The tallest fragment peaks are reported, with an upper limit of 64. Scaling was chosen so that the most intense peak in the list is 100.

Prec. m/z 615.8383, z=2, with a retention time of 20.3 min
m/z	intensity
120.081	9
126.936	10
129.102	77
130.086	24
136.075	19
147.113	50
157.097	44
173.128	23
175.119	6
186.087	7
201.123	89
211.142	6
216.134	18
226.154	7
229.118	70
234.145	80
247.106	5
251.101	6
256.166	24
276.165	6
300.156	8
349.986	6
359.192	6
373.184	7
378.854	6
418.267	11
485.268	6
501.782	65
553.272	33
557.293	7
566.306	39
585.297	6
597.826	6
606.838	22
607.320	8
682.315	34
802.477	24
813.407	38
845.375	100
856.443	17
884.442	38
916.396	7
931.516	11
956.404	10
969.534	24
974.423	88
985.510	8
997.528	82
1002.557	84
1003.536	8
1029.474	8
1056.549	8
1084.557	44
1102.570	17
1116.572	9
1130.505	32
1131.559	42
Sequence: VEAELRDALSK (confident)
Elemental formula: C52H91N15O19
Calculated monoisotopic mass: 1229.6616 Da
Precursor mass error: +0.4 ppm
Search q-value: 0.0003
Observed mass: 1229.662 Da
Assigned peaks: 129.102 (y1-H2O) | 130.086 (y1-NH3) | 147.113 (y1) | 201.123 (a2) | 216.134 (y2-H2O) | 229.118 (b2) | 234.145 (y2) | 300.156 (b3) | 418.267 (y4) | 501.782 (y9^2+) | 557.293 (y10-H2O^2+) | 566.306 (y10^2+) | 606.838 (p-H2O^2+) | 607.320 (p-NH3^2+) | 802.477 (y7) | 813.407 (b7) | 884.442 (b8) | 931.516 (y8) | 969.534 (a9) | 997.528 (b9) | 1002.557 (y9) | 1084.557 (b10)
Likely co-fragmented peptide: VGVEYEYNTR (2+), giving 157.097 (b2) | 175.119 (y1) | 256.166 (b3) | 276.165 (y2) | 553.272 (y4) | 682.315 (y5) | 845.375 (y6) | 974.423 (y7) | 1130.505 (y9)

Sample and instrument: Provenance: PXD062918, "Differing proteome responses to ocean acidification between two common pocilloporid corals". The sample comes from Stylophora pistillata. Conditions of this sample: material: whole body tissue; treatment: seawater pCO2 ~940 ppm; time: 62 days; medium: seawater at 28 C; method: Q Exactive HF, label-free. enzyme=trypsin. Peptide fragmentation: HCD.